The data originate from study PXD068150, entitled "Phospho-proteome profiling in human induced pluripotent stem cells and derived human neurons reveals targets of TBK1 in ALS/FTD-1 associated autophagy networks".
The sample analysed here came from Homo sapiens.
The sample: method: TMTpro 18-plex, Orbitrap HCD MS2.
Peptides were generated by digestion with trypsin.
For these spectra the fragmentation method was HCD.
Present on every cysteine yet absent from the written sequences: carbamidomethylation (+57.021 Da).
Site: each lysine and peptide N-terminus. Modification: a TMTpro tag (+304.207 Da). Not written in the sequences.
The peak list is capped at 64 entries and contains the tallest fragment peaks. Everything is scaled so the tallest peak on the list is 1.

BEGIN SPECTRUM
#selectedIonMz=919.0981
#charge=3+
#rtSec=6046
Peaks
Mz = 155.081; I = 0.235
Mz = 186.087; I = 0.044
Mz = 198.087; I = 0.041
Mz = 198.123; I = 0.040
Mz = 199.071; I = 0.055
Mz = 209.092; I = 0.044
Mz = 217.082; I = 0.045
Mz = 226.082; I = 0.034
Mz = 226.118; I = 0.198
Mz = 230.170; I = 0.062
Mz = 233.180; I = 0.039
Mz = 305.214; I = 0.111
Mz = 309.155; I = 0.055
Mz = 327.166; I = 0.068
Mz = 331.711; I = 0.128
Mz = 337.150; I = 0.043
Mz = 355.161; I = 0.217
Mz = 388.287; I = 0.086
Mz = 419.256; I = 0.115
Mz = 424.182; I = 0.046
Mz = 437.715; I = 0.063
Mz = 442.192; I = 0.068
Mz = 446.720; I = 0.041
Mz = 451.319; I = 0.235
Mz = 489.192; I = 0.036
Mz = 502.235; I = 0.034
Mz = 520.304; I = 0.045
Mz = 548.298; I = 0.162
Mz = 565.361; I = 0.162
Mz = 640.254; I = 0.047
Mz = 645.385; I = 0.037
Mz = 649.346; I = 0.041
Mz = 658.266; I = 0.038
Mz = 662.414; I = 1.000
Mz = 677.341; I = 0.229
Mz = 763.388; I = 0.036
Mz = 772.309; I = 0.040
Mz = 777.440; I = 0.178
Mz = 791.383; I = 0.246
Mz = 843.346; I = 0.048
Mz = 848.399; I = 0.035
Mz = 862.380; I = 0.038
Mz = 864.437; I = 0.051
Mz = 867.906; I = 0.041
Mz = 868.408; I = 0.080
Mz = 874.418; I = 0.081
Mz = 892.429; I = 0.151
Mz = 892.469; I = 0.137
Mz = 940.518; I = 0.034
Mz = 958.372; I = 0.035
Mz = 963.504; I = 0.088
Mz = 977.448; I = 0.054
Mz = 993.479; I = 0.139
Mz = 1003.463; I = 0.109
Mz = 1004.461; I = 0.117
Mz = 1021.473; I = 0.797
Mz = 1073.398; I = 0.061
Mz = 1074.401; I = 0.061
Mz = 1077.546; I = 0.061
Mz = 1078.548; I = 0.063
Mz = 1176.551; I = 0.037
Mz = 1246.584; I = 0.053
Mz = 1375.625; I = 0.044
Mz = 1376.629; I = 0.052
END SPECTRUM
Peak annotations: y1 at 451.319, y2 at 565.361, y3 at 662.414, y3^2 at 331.711, y4 at 777.440, y5 at 892.469, y6 at 963.504, y7 at 1077.546, y14^2 at 867.906, b1 at 419.256, b2 at 548.298, b3 at 677.341, b4 at 791.383, b5 at 892.429, b6 at 1021.473, b9 at 1246.584, b10 at 1375.625, y3-NH3 at 645.385, b5-H2O at 874.418, b6-H2O at 1003.463, a2 at 520.304, a3 at 649.346, a4 at 763.388, a5 at 864.437, a6 at 993.479, int(PG) at 155.081, int(NA) at 186.087, int(ES-H2O) at 199.071, int(ES) at 217.082, int(PGA) at 226.118, int(EPGA) at 355.161, int(NTEP) at 442.192, intact tag at 305.214, y14^2 13C at 868.408, b6-H2O 13C at 1004.461, y7 13C at 1078.548, b10 13C at 1376.629
Sequence: NEENTEPGAESSENADDPNK
ID confidence: very high, 99%
Mods: only the fixed ones
Molecular formula: C99[13C]14H177N27[15N]4O48
Monoisotopic mass: 2754.2713 Da
Mass error: +0.4 ppm
Cleavages seen: 15 of 19
Protein's organism: Homo sapiens
Precursor neutral mass: 2754.272 Da
Order not shown by the fragments: P7-A9, S11-E13